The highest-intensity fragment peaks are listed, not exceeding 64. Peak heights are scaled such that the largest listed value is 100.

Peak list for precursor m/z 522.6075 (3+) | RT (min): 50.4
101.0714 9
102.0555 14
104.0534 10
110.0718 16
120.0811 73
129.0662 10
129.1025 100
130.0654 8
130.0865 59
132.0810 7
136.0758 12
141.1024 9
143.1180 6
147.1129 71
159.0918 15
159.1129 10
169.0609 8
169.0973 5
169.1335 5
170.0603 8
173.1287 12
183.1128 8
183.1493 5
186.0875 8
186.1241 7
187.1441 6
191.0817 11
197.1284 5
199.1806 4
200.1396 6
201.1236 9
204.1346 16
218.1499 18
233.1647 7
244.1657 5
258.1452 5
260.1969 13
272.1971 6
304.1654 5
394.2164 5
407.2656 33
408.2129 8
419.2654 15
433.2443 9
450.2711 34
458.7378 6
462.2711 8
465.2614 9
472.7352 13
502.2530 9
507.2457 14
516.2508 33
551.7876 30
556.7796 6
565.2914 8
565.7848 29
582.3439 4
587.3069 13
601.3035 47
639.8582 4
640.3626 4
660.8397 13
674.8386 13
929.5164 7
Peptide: RRMLEEESVAFAK
Reliability: high, 99%
Chemical formula: C67H112N20O21S
Monoisotopic mass: 1564.8032 Da
Mass error: -1.6 ppm
Backbone bonds with an ion: 7 of 12
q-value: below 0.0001
Protein: Septin-10 (Septin10, Q8C650)
Residues: 383-395
Organism: Mus musculus
Fragment assignments: 129.10 = y_1-H2O; 120.08 = imm. F; 147.11 = y_1; 130.09 = y_1-NH3; 601.30 = b_10^2; 516.25 = b_8^2; 565.78 = b_9^2; 218.15 = y_2; 102.06 = imm. E; 507.25 = b_8-H2O^2; 674.84 = b_11^2; 472.74 = b_7^2; 104.05 = imm. M; 201.12 = y_2-NH3; 183.11 = y_3^2; 408.21 = b_6^2; 556.78 = b_9-H2O^2; 200.14 = y_2-H2O; 258.15 = int(SVA)

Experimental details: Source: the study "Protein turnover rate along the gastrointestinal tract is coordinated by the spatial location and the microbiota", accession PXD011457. The sample originates from Mus musculus. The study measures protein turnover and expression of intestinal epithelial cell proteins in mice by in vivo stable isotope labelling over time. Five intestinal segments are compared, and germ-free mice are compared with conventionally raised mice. Sample conditions: fraction: SAX fraction pH 11. The peptides come from proteins digested with trypsin. MS/MS fragmentation: HCD.